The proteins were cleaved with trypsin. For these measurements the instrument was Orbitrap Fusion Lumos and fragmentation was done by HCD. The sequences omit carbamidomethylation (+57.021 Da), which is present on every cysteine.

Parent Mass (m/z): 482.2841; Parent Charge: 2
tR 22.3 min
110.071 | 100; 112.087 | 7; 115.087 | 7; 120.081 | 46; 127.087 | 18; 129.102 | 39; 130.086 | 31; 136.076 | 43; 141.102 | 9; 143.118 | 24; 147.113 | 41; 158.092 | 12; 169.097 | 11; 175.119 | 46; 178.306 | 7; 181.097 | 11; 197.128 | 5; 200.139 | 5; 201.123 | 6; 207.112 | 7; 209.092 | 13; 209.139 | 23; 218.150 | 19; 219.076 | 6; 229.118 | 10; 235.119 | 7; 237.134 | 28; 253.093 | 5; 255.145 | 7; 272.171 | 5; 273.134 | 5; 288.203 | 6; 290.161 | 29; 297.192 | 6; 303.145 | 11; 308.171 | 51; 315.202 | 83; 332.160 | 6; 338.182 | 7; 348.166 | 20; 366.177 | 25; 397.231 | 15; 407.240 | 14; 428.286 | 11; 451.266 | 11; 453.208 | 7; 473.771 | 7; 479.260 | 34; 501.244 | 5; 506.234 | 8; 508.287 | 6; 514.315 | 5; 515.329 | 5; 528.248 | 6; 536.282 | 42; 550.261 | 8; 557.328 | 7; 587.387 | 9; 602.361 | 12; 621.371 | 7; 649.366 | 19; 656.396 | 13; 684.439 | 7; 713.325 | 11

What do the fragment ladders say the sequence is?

Charge 2+ and m/z 482.2841 put the neutral mass of the precursor at 962.554 Da.

Series: y; read from: C-terminus; start: water plus a proton (19.018):
y1 147.113: +128.095 = K
y2 218.150: +71.037 = A
y3 315.202: +97.052 = P
y4 428.286: +113.084 = L/I
y5 557.328: +129.042 = E
y6 656.396: +99.068 = V
Intact peptide (MH+) less the final y ion: 307.16 = a gap that this step does not resolve

Take a proton (1.007) as the start and read the b series from the N-terminus:
b? 308.171: +307.164 = a gap that this step does not resolve
b? 407.240: +99.069 = V
b? 536.282: +129.042 = E
b? 649.366: +113.084 = L/I
Going from the last b ion to the whole peptide (MH+ minus water): 296.18 = a gap that this step does not resolve

Partial sequence: <gap 307.164>VELPAK. Leu and Ile weigh the same, so both are written L.

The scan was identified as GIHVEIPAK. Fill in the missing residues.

307.164 = GIH (calculated 307.164)
Its calculated mass is 962.555 Da, and the precursor gives 962.554.

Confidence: near certain
Peak annotations: y1 (147.113), y2 (218.150), y3 (315.202), y4 (428.286), y5 (557.328), y6 (656.396), y7(2+) (397.231), b3 (308.171), b4 (407.240), b5 (536.282), b6 (649.366), y1-18 (129.102), y1-17 (130.086), y2-18 (200.139), y2-17 (201.123), y3-18 (297.192), b3-18 (290.161), a2 (143.118), a5 (508.287), a6 (621.371), precursor-17(2+) (473.771), internal PA-28 (141.102), internal PA (169.097), internal HV-28 (209.139), internal VE (229.118), internal HV (237.134), internal HVE-18 (348.166), internal HVE (366.177), internal IHVE (479.260), imm H (110.071)